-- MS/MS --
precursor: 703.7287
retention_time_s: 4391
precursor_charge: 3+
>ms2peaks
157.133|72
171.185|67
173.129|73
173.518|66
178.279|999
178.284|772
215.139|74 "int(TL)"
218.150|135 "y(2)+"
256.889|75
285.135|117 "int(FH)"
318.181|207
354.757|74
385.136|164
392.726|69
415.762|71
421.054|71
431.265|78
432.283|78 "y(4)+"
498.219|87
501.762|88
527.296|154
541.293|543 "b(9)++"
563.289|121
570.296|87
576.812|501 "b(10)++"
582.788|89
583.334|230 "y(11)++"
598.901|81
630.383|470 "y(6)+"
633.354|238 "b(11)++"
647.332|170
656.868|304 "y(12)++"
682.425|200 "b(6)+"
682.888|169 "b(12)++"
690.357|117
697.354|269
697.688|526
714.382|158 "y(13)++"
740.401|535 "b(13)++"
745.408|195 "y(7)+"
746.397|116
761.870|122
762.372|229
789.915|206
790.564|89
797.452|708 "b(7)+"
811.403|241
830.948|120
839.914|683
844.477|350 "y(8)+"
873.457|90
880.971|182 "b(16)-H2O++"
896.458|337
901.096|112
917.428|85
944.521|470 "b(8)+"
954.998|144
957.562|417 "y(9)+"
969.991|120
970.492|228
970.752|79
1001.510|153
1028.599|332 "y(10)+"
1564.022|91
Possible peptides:
1) RLAIIDDFHAIVDPTTLAK: high, 99%
Modifications: none
Formula: C96H157N25O28
Theoretical neutral mass: 2108.1630 Da
Precursor mass error: +0.6 ppm
Matched intensity: 45%
Bond coverage: 10 of 18
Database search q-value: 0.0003
Neutral mass: 2108.164 Da
Order not fixed by the main ion series: R1-D6, P14-T15, T16-L17, A18-K19

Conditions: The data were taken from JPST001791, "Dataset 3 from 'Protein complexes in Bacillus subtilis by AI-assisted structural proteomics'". The sample under study is from Bacillus subtilis subsp. subtilis str. 168. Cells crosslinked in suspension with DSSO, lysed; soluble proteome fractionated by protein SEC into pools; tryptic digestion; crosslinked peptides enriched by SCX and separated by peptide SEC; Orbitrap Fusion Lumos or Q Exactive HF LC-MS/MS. Sample details: strain: 168; material: cells, soluble proteome; treatment: in-cell crosslinking with DSSO; extract: crosslinked peptides enriched by cation exchange and size exclusion chromatography. Enzyme used for proteolysis: trypsin. Instrument of acquisition: Orbitrap Fusion Lumos.